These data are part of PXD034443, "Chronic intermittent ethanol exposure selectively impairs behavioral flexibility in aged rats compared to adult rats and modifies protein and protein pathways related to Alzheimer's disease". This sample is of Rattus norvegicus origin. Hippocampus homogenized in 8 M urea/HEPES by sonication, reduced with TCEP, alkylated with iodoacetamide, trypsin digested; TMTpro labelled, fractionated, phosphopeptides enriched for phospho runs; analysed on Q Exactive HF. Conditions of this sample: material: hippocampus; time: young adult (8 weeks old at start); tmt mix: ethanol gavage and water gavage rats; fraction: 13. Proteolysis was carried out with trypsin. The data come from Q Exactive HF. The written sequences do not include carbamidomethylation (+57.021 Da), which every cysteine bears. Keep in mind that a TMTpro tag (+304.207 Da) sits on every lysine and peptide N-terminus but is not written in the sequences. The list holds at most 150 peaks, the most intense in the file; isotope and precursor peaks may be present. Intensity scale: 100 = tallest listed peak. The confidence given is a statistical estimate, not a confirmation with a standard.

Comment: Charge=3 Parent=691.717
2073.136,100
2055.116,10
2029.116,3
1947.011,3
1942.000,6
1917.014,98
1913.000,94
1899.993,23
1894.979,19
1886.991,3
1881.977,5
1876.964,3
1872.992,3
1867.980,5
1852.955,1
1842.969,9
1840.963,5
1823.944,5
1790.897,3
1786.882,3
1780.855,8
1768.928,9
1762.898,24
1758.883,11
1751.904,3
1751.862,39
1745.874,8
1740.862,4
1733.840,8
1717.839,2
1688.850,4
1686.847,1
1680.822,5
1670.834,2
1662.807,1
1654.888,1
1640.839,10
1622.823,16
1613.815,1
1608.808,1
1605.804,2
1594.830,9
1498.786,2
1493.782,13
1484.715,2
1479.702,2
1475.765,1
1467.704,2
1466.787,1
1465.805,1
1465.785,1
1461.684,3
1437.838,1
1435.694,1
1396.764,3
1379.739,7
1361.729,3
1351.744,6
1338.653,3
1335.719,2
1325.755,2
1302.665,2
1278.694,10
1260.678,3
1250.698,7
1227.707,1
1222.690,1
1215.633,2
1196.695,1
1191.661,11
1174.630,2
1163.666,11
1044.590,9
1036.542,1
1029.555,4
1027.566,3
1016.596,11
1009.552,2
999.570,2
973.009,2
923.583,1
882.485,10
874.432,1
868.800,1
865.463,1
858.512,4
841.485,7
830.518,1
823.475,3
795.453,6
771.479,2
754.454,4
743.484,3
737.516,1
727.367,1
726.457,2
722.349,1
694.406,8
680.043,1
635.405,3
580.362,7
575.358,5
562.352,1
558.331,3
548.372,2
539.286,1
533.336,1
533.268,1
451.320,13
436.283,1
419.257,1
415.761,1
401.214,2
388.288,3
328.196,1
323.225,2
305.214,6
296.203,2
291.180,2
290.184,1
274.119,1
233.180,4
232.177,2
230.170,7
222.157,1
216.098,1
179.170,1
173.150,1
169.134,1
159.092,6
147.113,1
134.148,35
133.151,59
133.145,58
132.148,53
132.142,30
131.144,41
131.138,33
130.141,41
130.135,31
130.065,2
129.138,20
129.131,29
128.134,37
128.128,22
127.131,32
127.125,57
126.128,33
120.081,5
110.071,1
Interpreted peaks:
parent	2073.136
reporter	133.151
reporter	133.145
reporter	127.125
reporter	132.148
reporter	130.141
reporter	131.144
reporter	128.134
reporter	134.148
reporter	131.138
reporter	126.128
reporter	127.131
reporter	130.135
reporter	132.142
reporter	129.131
reporter	128.128
reporter	129.138
b11	1622.823
y1	451.320
b10	1493.782
a7	1163.666
b7	1191.661
a6	1016.596
y5	882.485
b8	1278.694
b6	1044.590
a11	1594.830
y3	694.406
b5-NH3	841.485
a8	1250.698
b9	1379.739
y2	580.362
a9	1351.744
y4	795.453
whole tag	305.214
immonium W	159.092
immonium F	120.081
b2	575.358
y6	1029.555
b4-NH3	754.454
b5	858.512
b2-NH3	558.331
a4	743.484
b8-H2O	1260.678
b9-H2O	1361.729
b6-NH3	1027.566
y10	1498.786
b4	771.479
y8	1302.665
b11-NH3	1605.804
y7	1215.633
b7-NH3	1174.630
y2-H2O	562.352
b3-NH3++	328.196
a10	1465.785
b1	419.257
y11	1654.888
b10-H2O	1475.765
y5-NH3	865.463
a5	830.518
a10 iso1	1466.787
Peptide call: NRPVSWFSTNEK
ID confidence: 0.99
Modified residues: only the fixed ones
Bond coverage: 10 of 11
Organism: Rattus norvegicus
Residues whose order the peaks leave open: P3-V4